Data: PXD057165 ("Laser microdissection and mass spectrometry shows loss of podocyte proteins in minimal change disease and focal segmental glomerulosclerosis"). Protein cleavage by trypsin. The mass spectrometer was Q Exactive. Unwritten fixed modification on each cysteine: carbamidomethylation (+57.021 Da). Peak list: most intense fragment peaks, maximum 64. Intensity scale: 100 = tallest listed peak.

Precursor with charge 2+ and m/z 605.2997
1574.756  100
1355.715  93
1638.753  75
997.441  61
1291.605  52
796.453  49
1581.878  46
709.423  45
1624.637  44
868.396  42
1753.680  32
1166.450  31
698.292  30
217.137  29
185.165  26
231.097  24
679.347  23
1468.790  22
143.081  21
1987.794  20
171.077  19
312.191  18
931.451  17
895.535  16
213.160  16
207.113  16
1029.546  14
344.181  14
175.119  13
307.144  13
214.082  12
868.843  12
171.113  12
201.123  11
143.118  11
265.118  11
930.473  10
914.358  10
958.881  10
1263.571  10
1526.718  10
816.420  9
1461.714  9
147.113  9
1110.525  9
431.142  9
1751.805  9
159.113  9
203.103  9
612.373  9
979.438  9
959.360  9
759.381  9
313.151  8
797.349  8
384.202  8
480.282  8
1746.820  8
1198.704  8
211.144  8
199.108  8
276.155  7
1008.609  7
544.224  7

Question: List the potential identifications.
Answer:
1) VLEAVCEFSR (99%)

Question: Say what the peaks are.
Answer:
y1+ 175.12
a2+ 185.17
b2+ 213.16
y5+ 698.29
y7+ 868.40
y8-H2O+ 979.44
y8+ 997.44
y9+ 1110.53

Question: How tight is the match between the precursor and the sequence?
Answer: theoretical_mz=605.3003; error=-0.9 ppm.